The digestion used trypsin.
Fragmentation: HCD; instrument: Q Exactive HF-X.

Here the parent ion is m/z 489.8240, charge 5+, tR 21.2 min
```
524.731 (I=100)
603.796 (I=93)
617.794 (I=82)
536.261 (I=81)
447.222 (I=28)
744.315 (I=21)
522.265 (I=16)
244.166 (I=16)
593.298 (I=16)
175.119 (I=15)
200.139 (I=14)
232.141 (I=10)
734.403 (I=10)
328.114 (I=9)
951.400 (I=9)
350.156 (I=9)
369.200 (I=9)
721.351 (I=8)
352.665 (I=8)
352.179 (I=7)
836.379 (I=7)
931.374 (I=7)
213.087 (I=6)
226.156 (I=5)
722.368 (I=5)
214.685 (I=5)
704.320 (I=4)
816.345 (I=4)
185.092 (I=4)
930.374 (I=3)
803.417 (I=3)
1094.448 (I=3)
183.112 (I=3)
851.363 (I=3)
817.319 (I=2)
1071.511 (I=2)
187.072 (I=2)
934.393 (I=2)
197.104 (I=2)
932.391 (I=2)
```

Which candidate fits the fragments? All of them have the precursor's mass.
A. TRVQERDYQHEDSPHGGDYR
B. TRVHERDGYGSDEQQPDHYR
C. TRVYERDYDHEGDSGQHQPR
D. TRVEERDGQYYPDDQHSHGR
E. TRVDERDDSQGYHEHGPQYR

Which one? D, TRVEERDGQYYPDDQHSHGR. Series b and y, matched ions: 3 for A, 1 for B, 2 for C, 12 for D and 1 for E.

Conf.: firm, 99%
Fragment annotation:
175.119	y1
232.141	y2
369.200	y3
593.298	y5
721.351	y6
836.379	y7
951.400	y8
524.731	y9++
350.156	y9+++
1071.511	b9
536.261	b9++
617.794	b10++
352.179	y3-NH3
704.320	y6-NH3
352.665	y6-NH3++
185.092	internal PD-CO
213.087	internal PD
328.114	internal PDD